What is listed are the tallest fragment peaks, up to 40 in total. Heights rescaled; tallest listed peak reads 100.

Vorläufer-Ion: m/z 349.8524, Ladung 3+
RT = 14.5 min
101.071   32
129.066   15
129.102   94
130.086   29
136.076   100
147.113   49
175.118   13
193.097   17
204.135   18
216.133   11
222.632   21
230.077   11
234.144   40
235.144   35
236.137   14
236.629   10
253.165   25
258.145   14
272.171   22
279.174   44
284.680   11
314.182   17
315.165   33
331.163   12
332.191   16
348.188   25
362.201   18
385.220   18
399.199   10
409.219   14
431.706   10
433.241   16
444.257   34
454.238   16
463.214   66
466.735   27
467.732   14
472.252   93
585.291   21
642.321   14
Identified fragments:
* 129.102 = y1-H2O
* 130.086 = y1-NH3
* 147.113 = y1
* 216.133 = y2-H2O
* 234.144 = y2
* 236.629 = b4^2
* 253.165 = b2-NH3
* 331.163 = y3-NH3
* 348.188 = y3
* 385.220 = b3
* 444.257 = a4
* 454.238 = b4-H2O
* 463.214 = y4
* 467.732 = y8^2
* 472.252 = b4
First choice: IRDSLDNSK (secure, 99%)
Modified residues: none
Molecular formula: C42H74N14O17
Monoisotopic mass: 1046.5356 Da
Backbone bonds with an ion: 7 of 8
Stretches of unproven order: R2-D3

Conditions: Taxon: Marchantia polymorpha. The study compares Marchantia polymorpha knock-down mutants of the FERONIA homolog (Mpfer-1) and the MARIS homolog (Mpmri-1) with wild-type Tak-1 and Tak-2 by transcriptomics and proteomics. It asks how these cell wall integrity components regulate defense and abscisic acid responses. Recorded for this sample: run type: fraction series; material: thallus with rhizoids; pooled conditions: Tak-1, Tak-2, Mpfer-1, Mpmri-1; extract: strong cation exchange fractionation; fraction: SCX fraction 8. Digestion protease: trypsin. These are HCD spectra acquired on Q Exactive Plus.